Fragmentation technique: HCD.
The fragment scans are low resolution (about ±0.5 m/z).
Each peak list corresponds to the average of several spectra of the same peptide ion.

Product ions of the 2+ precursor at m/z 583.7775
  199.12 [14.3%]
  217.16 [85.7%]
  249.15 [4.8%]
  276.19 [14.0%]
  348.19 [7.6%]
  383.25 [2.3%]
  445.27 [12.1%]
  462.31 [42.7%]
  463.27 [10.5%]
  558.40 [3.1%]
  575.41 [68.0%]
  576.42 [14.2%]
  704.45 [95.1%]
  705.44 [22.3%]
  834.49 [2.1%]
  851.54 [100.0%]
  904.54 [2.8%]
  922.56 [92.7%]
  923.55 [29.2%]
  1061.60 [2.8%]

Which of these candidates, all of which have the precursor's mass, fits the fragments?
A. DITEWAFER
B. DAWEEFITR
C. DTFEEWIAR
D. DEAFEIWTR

Option D. b and y ion matches: 0 for A, 1 for B, 1 for C and 6 for D.

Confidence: 0.99
Fragment annotation: 217.16 -> a2, 276.19 -> y2, 445.27 -> b4-H2O or y3-NH3, 462.31 -> y3, 463.27 -> b4, 558.40 -> y4-NH3, 575.41 -> y4, 576.42 -> y4 isotope, 704.45 -> y5, 834.49 -> y6-NH3, 851.54 -> y6, 904.54 -> y7-H2O, 922.56 -> y7, 923.55 -> y7 isotope